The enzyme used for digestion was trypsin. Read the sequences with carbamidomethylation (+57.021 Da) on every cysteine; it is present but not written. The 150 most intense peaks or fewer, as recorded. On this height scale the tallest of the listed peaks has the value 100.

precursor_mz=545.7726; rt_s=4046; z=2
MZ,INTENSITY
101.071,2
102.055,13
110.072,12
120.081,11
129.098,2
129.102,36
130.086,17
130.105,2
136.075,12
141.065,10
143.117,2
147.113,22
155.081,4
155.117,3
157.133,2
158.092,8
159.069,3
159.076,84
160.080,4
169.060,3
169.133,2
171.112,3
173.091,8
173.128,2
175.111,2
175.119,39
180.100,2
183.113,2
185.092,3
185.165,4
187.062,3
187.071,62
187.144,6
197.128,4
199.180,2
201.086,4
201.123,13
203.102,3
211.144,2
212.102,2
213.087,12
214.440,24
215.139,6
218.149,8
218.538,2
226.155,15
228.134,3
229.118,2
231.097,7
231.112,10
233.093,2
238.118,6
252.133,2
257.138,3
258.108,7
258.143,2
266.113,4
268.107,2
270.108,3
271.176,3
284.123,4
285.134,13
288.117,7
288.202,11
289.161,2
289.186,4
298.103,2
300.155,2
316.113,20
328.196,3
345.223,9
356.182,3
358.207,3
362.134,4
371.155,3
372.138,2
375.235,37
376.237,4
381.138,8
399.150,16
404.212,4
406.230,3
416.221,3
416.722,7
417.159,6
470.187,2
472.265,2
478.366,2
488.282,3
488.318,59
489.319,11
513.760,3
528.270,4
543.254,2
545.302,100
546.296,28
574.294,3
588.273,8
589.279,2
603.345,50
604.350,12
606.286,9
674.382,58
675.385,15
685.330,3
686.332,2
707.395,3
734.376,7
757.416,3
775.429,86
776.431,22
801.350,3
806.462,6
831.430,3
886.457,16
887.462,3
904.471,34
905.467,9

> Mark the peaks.
| m/z | ion |
|---|---|
| 175.119 | y1 +R |
| 288.202 | y2 +L |
| 375.235 | y3 +S |
| 488.318 | y4 +I |
| 603.345 | y5 +D |
| 674.382 | y6 +A |
| 775.429 | y7 +T |
| 904.471 | y8 +E |
| 187.071 | b2 +DA |
| 316.113 | b3 +E |
| 417.159 | b4 +T |
| 158.092 | y1-NH3 |
| 271.176 | y2-NH3 |
| 358.207 | y3-NH3 |
| 757.416 | y7-H2O |
| 886.457 | y8-H2O |
| 169.060 | b2-H2O |
| 298.103 | b3-H2O |
| 399.150 | b4-H2O |
| 470.187 | b5-H2O |
| 159.076 | a2 |
| 288.117 | a3 |
| 155.081 | internal TA-H2O |
| 173.091 | internal TA |
| 173.128 | internal IS-CO |
| 183.113 | internal IS-H2O |
| 201.086 | internal AE |
| 201.123 | internal IS |
| 203.102 | internal ET-CO |
| 213.087 | internal ET-H2O |
| 229.118 | internal DI |
| 231.097 | internal ET |
| 300.155 | internal ADI |
| 102.055 | immonium E |
| 160.080 | a2 isotope |
| 376.237 | y3 isotope |
| 489.319 | y4 isotope |
| 604.350 | y5 isotope |
| 675.385 | y6 isotope |
| 776.431 | y7 isotope |
| 887.462 | y8-H2O isotope |
| 905.467 | y8 isotope |

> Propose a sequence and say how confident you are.
DAETADISLR
Conf.: 0.99

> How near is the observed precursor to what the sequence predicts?
The expected m/z is 545.7724, making the error +0.4 ppm.